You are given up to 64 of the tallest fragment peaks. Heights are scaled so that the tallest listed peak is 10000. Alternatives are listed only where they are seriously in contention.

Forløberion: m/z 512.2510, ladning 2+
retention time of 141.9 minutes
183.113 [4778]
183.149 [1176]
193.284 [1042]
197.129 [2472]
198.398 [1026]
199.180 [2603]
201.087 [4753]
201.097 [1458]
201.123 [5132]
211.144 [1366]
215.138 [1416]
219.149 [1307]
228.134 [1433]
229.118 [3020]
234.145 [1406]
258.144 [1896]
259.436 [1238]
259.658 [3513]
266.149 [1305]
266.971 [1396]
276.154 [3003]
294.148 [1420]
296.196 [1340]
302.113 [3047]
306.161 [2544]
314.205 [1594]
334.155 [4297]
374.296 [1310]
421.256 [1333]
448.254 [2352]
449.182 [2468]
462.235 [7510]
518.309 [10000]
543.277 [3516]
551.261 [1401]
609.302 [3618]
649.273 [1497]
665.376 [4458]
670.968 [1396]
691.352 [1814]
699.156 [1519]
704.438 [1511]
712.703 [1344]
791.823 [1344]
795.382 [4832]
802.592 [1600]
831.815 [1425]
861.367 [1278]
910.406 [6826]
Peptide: LDWFWEK
Est. probability: 0.99
Modified residues: none | Elemental formula: C52H66N10O12 | Precursor error: +1.2 ppm | Matched intensity: 32% | Residues the ladder does not order: E6-K7
Marked peaks:
a2	201.123
b2	229.118
y2-H2O	258.144
y2	276.154
internal DWF	449.182
y3	462.235
y4	609.302
internal WFWE	649.273
y5	795.382
y6	910.406

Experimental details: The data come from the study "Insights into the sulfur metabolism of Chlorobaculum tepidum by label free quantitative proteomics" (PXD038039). Organism: Chlorobaculum tepidum TLS. Sample details: material: whole cell lysate; time: 40 hours post incubation. Proteins were proteolysed with trypsin. Peptides were fragmented with HCD.